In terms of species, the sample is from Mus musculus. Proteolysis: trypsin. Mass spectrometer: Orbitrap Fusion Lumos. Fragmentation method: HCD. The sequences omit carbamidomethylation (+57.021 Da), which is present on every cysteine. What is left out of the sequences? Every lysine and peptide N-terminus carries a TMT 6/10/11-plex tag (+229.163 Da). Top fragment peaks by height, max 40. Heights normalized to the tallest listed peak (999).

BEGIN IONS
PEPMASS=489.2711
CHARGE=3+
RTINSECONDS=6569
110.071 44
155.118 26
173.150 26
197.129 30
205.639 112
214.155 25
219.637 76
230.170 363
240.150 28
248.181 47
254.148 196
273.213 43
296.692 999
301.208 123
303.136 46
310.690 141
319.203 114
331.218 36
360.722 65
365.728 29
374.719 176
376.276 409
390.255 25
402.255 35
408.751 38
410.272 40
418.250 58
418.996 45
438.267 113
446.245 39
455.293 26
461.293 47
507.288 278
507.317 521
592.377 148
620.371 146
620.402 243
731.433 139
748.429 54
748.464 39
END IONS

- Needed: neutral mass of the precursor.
  (m/z − 1.00728) × 3 = 1464.791 Da.

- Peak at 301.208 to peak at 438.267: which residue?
  The residue matching the gap of 137.059 is histidine (H), residue mass 137.059.

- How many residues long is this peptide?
  The peptide is 8 residues long.

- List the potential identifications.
  AHS[Phospho]IQIMK [99%]

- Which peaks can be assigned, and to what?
  376.28 [y_1], 507.32 [y_2], 620.40 [y_3], 748.46 [y_4], 301.21 [b_1], 438.27 [b_2], 219.64 [b_2^2+], 303.14 [b_3^2+], 731.43 [y_4-NH3], 507.29 [b_3-H3PO4], 254.15 [b_3-H3PO4^2+], 620.37 [b_4-H3PO4], 310.69 [b_4-H3PO4^2+], 748.43 [b_5-H3PO4], 374.72 [b_5-H3PO4^2+], 273.21 [a_1], 410.27 [a_2], 110.07 [imm(H)], 230.17 [whole tag]

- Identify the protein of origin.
  Large ribosomal subunit protein eL20 (Rpl18a, P62717), residues 121 to 128.

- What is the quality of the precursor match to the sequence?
  Compared with the calculated m/z (489.2716), the error amounts to -1.0 ppm.